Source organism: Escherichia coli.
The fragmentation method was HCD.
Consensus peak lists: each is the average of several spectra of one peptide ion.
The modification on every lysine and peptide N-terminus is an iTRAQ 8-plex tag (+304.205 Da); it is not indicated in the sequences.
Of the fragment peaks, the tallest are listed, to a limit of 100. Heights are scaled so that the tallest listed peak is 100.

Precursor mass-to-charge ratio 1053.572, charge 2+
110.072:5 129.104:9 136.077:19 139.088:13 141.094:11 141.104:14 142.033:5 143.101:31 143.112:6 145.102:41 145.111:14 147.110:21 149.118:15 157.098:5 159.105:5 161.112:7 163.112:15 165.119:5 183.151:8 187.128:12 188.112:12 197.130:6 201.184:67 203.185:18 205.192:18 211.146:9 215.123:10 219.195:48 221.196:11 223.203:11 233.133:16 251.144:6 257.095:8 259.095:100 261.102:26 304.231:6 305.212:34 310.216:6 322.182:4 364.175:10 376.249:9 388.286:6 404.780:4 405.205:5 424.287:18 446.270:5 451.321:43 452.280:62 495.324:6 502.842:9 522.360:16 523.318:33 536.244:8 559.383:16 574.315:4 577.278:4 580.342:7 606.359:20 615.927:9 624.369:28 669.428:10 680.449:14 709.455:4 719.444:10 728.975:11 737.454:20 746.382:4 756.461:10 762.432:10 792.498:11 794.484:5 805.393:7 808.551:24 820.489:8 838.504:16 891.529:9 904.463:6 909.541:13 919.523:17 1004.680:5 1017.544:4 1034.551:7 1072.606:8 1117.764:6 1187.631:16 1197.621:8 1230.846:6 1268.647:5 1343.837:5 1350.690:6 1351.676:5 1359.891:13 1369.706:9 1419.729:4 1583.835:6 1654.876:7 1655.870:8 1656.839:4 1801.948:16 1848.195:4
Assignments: 136.077 immonium Y, 305.212 whole tag, 424.287 a(1), 451.321 y(1), 452.280 b(1), 495.324 a(2), 522.360 y(2), 523.318 b(2), 606.359 b(3)-H2O, 624.369 b(3), 669.428 y(3), 709.455 a(4), 719.444 b(4)-H2O, 737.454 b(4), 756.461 y(4), 820.489 b(5)-H2O, 838.504 b(5), 891.529 b(6)-H2O, 909.541 b(6), 919.523 y(5), 1034.551 y(6), 1072.606 b(7), 1187.631 b(8), 1197.621 y(7), 1268.647 y(8), 1350.690 b(9), 1351.676 b(9) isotope, 1369.706 y(9), 1419.729 b(10)-H2O, 1583.835 y(11), 1654.876 y(12), 1655.870 y(12) isotope
Match: FATITAYDYSFAK (very high, 99%)
Modifications: only the fixed ones | Molecular formula: C86[13C]14H148N20[15N]2O27 | Intensity explained: 35% | Cleavages seen: 12 of 12 | Protein's organism: Escherichia coli